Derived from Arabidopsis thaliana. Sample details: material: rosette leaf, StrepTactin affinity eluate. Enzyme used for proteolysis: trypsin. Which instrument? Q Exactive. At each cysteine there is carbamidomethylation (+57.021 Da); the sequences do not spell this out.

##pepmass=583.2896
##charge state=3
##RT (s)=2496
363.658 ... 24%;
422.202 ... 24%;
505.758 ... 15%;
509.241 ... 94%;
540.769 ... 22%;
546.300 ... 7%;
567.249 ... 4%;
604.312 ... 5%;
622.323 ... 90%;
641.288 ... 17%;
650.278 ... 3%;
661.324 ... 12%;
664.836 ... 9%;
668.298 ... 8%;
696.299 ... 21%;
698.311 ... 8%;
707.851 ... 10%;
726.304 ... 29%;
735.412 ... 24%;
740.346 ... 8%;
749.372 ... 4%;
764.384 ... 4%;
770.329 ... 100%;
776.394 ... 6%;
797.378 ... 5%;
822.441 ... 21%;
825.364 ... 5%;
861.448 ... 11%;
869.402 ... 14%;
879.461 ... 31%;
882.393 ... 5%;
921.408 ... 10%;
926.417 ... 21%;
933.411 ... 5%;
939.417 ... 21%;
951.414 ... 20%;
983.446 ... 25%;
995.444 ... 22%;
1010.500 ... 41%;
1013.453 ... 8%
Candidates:
1) FALSPTEVGSLISMGSK, carrying an aluminium ion in place of three protons (+23.958 Da) at an undetermined site [0.40]
Neutral mass: 1746.847 Da
Ions assigned: 422.202 y4, 509.241 y5, 604.312 y6-H2O, 622.323 y6, 735.412 y7, 770.329 b7, 822.441 y8, 861.448 y9-H2O, 869.402 b8, 879.461 y9, 926.417 b9, 995.444 b10-H2O, 1013.453 b10